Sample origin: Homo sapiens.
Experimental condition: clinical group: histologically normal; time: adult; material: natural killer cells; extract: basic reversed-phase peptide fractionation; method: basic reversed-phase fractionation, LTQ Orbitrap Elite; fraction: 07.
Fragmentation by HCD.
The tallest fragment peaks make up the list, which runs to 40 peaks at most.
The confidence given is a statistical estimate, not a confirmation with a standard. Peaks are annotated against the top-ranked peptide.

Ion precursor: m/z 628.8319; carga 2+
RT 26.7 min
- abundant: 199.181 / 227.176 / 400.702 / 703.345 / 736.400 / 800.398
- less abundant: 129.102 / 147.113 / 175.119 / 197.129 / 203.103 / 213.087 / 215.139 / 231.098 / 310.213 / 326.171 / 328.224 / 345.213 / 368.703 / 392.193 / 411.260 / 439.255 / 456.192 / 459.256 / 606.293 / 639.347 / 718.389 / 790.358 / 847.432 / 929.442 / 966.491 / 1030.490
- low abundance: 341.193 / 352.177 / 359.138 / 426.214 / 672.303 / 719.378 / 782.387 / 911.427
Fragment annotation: 129.102: y1-H2O, 147.113: y1, 197.129: LT-H2O internal, 199.181: a2, 203.103: TE-CO internal, 213.087: TE-H2O internal, 215.139: LT internal, 227.176: b2, 231.098: TE internal, 310.213: b3-H2O, 328.224: b3, 345.213: y3, 352.177: y6 2+, 359.138: PM[Oxidation]N internal, 368.703: y7-CH4SO 2+, 392.193: y7-NH3 2+, 400.702: y7 2+, 439.255: b4-H2O, 456.192: PPM[Oxidation]N internal, 459.256: y4, 606.293: y5, 639.347: y6-CH4SO, 703.345: y6, 736.400: y7-CH4SO, 782.387: y7-H2O, 800.398: y7, 911.427: y8-H2O, 929.442: y8, 966.491: y9-CH4SO, 1030.490: y9
First choice: LLTEPPM[Oxidation]NPTK
How sure: firm, 99%
Chemical formula: C55H93N13O18S | Explained intensity: 91% | Bonds covered: 8 of 10 | From protein: Actin-related protein 2 (ACTR2, P61160) | Protein positions: 108-118